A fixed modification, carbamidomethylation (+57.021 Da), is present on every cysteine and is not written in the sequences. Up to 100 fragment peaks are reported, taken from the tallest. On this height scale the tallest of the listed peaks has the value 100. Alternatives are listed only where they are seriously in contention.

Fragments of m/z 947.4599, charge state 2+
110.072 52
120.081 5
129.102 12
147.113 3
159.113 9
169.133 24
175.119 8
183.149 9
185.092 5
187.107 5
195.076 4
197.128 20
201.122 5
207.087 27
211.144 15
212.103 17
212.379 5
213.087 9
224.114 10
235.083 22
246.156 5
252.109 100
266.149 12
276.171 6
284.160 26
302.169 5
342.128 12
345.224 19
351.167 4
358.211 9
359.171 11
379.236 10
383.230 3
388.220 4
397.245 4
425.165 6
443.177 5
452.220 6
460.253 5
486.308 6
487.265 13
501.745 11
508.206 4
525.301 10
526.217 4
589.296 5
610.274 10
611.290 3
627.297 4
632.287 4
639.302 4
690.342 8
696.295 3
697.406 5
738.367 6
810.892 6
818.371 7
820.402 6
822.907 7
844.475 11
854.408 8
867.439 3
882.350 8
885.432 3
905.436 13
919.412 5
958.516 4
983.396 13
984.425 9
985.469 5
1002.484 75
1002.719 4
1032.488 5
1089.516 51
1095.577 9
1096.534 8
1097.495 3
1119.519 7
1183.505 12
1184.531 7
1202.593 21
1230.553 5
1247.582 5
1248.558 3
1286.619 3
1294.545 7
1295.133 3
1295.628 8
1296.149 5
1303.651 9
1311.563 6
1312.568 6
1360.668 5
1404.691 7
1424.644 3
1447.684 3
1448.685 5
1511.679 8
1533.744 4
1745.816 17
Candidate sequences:
1. SVPVSLQSLTADEDTGM(+15.99)K (probable, 90%)
Backbone bonds with an ion: 12 of 17
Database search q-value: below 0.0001
Precursor neutral mass: 1892.905 Da
Fragment annotation: y1 = 147.113, y3 = 351.167, y4 = 452.220, y6 = 696.295, y8 = 882.350, y9 = 983.396, y11 = 1183.505, y12 = 1311.563, y13 = 1424.644, y14 = 1511.679, y16^2 = 854.408, b2 = 187.107, b3 = 284.160, b4 = 383.230, y1-H2O = 129.102, y4-CH4SO = 388.220, y6-CH4SO = 632.287, y10-CH4SO = 1032.488, y11-CH4SO = 1119.519, y12-NH3 = 1294.545, y14-CH4SO = 1447.684, b3-H2O = 266.149, a2 = 159.113, y12 13C = 1312.568, y14-CH4SO 13C = 1448.685
Probable co-eluting peptide: HNPNFKPLFPDETTLSPSQTEDVAR, 3+, precursor 947.47. Ions: y1 = 175.119, y2 = 246.156, b2 = 252.109, y3 = 345.224, y4 = 460.253, y5 = 589.296, b5 = 610.274, y6 = 690.342, b6 = 738.367, y9 = 1002.484, y10 = 1089.516, b9 = 1095.577, y11 = 1202.593, y12 = 1303.651, y13 = 1404.691, y14 = 1533.744, y16 = 1745.816

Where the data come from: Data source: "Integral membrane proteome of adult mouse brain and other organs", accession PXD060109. The sample was prepared from Mus musculus. The sample: genotype: wild type; material: kidney; extract: integral membrane fraction (carbonate-extracted); time: adult. The digesting enzyme was trypsin.